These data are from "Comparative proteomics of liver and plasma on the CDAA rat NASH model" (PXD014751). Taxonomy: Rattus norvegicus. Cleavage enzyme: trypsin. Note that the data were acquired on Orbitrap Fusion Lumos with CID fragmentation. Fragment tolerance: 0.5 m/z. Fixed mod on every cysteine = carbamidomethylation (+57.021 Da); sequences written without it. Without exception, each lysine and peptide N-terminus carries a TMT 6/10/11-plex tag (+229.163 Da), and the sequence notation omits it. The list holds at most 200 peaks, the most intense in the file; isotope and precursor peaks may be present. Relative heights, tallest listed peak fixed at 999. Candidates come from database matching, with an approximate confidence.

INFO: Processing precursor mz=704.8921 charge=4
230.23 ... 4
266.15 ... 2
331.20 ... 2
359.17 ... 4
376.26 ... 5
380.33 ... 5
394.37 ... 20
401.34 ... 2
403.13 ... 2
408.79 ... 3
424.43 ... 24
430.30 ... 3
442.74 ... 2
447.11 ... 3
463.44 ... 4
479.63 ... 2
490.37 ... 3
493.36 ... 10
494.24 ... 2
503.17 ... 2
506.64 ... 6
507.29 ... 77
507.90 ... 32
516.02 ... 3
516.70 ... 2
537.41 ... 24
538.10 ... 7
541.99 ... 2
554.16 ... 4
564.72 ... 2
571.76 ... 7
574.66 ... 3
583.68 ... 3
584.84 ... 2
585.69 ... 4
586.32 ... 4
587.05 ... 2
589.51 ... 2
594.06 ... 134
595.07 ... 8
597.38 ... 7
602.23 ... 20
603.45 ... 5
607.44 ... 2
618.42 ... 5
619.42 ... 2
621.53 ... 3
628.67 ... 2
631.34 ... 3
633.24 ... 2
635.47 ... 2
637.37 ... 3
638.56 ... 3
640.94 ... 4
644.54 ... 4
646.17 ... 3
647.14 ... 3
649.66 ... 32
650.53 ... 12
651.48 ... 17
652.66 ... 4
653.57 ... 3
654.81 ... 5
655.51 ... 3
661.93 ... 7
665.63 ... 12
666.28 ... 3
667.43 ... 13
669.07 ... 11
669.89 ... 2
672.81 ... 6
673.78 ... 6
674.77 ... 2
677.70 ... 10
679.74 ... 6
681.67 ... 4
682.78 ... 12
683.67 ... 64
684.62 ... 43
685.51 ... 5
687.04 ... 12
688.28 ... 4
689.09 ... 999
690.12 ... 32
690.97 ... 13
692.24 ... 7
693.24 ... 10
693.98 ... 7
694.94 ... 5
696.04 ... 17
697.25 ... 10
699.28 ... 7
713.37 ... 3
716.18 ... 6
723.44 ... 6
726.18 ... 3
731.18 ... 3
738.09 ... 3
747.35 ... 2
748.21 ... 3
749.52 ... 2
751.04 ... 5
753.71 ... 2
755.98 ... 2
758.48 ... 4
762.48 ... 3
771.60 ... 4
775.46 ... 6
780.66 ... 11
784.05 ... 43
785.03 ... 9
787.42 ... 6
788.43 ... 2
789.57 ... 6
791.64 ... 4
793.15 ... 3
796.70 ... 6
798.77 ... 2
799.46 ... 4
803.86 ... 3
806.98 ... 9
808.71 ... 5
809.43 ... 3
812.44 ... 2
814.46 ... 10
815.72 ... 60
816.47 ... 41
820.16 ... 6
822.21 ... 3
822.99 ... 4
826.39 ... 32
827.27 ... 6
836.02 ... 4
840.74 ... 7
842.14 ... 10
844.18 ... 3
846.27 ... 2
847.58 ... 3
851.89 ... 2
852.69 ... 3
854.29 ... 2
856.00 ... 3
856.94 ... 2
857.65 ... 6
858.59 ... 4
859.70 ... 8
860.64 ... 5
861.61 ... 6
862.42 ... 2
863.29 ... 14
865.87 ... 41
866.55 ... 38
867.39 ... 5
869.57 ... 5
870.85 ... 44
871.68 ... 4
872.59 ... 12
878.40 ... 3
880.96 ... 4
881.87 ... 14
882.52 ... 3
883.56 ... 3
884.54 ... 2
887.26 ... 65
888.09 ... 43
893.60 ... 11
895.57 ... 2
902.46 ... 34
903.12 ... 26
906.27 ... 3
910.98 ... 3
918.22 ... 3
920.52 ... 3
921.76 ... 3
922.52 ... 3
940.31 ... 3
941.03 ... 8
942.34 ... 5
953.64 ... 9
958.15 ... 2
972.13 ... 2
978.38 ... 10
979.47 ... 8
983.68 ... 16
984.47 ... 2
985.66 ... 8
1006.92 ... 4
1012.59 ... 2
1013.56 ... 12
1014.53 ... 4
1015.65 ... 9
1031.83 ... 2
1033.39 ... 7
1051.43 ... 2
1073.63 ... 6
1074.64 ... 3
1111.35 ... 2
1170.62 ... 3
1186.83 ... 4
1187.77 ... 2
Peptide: EAKPEPM(ox)EEDLPENKK [high]
Mods: oxidation on M7 | Elemental formula: C112[13C]16H210N24[15N]4O39S | Calculated mass: 2815.5449 Da | Precursor mass error: -2.0 ppm | Explained intensity: 13% | Bonds covered: 4 of 15 | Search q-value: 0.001 | From protein: Stress-induced-phosphoprotein 1 (Stip1, O35814) | Taxon: Rattus norvegicus | Observed mass: 2815.539 Da
Interpreted peaks: 424.43 = y3++, 537.41 = y5++, 594.06 = y6++, 902.46 = y11++, 602.23 = y11+++, 507.29 = b5++, 866.55 = b4-H2O, 867.39 = b4-H2O iso1